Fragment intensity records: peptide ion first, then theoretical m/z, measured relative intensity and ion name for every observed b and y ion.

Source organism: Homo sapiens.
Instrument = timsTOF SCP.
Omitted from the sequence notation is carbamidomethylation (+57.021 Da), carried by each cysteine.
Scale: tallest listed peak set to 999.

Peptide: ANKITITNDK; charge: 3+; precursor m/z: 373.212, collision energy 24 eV
262.140 Th, 275 = y2;
314.182 Th, 251 = b3;
376.183 Th, 323 = y3;
427.266 Th, 497 = b4;
477.230 Th, 999 = y4;
523.796 Th, 767 = y9++;
528.314 Th, 420 = b5;
590.314 Th, 362 = y5;
641.398 Th, 275 = b6;
691.362 Th, 391 = y6;
804.446 Th, 565 = y7

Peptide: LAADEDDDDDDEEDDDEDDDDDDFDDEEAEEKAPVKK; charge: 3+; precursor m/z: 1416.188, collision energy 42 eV
371.193 Th, 619 = b4;
615.262 Th, 729 = b6;
845.316 Th, 300 = b8;
1047.953 Th, 769 = y18++;
1105.466 Th, 749 = y19++;
1342.528 Th, 999 = y23++

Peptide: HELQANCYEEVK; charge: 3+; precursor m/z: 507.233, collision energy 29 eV
246.181 Th, 863 = y2;
267.109 Th, 623 = b2;
375.224 Th, 558 = y3;
380.193 Th, 649 = b3;
414.184 Th, 921 = y6++;
427.185 Th, 869 = b7++;
504.266 Th, 999 = y4;
508.251 Th, 979 = b4;
508.716 Th, 960 = b8++;
579.289 Th, 915 = b5;
667.330 Th, 675 = y5;
693.331 Th, 506 = b6;
827.360 Th, 863 = y6;
853.362 Th, 474 = b7;
941.403 Th, 539 = y7